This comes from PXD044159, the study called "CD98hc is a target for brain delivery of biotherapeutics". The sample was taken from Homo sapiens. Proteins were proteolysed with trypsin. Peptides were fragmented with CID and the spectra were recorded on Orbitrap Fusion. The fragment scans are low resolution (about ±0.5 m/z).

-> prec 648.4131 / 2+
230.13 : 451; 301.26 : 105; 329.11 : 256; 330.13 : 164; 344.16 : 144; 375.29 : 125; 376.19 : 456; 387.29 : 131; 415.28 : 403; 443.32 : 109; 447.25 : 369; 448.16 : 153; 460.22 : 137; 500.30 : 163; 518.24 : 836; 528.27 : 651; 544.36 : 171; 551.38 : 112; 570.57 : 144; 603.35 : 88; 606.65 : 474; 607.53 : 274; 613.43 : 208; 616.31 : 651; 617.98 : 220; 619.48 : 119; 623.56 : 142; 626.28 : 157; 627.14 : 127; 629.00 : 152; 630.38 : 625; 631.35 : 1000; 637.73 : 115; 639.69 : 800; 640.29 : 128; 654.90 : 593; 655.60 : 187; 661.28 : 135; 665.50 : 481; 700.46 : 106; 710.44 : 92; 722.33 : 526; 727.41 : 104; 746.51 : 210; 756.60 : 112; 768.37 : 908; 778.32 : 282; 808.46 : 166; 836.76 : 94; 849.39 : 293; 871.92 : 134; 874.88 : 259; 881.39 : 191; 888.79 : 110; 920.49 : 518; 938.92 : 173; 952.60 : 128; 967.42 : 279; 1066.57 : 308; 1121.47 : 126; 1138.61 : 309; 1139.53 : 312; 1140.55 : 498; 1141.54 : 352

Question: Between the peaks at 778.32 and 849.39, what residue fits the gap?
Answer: A residue mass of 71.04, that of alanine (A), matches the observed gap of 71.07.

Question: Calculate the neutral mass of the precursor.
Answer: 1294.812 Da. Working: subtract the proton mass 1.00728 from the m/z, then multiply by 2.

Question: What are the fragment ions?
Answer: 344.16 is b1, 376.19 is y1, 387.29 is a2, 415.28 is b2, 447.25 is y2, 448.16 is y2 isotope, 500.30 is a3 or y3-H2O, 518.24 is y3, 528.27 is b3, 631.35 is y4, 639.69 is p-H2O++, 768.37 is y5, 778.32 is b5, 849.39 is b6, 881.39 is y6, 920.49 is b7, 952.60 is y7

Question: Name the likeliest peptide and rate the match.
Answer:
1) (+229.16)-NALHLAAK(+229.16) - 99%

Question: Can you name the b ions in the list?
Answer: b1, b2, b3, b5, b6 and b7.

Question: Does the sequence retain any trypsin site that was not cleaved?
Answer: Missed sites: 0.